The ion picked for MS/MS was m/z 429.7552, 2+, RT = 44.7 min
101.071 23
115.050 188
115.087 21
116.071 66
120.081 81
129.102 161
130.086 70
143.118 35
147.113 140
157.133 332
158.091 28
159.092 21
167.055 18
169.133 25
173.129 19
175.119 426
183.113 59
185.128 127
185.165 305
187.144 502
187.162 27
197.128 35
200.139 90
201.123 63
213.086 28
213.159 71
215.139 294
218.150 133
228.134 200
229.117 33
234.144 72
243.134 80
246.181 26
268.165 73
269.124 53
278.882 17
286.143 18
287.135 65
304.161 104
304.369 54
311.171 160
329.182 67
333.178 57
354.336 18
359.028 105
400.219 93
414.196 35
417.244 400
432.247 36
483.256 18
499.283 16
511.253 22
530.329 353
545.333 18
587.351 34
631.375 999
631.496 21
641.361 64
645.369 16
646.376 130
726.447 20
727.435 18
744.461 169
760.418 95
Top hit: [Carbamyl]-AITIIER (90%)
Modifications: carbamylation on the N-terminus
Chemical formula: C37H67N11O12
Precursor mass error: -1.4 ppm
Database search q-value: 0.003
Protein match: Uncharacterized protein (PCOR1329_LOCUS59304, A0ABN9VN08)
Residues: 100-106
Neutral mass: 857.496 Da
Ion assignments: 631.375 is y5; 187.144 is int. IT-CO; 175.119 is y1; 417.244 is y3; 530.329 is y4; 215.139 is int. IT; 228.134 is b2; 115.050 is b1; 744.461 is y6; 311.171 is b3-H2O; 304.161 is y2; 400.219 is y3-NH3; 200.139 is a2; 243.134 is int. IE; 329.182 is b3; 287.135 is y2-NH3; 197.128 is int. IT-H2O; 158.091 is y1-NH3; 726.447 is y6-H2O; 727.435 is y6-NH3

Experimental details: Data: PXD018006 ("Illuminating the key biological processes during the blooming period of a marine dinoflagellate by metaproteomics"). Sample species: Prorocentrum donghaiense. Conditions of this sample: material: cells (field phytoplankton); setting: coastal sea, dinoflagellate bloom area; extract: tryptic peptides, high-pH reversed-phase fraction. Proteins were proteolysed with trypsin. Fragmentation was carried out by HCD, with Q Exactive HF as the instrument.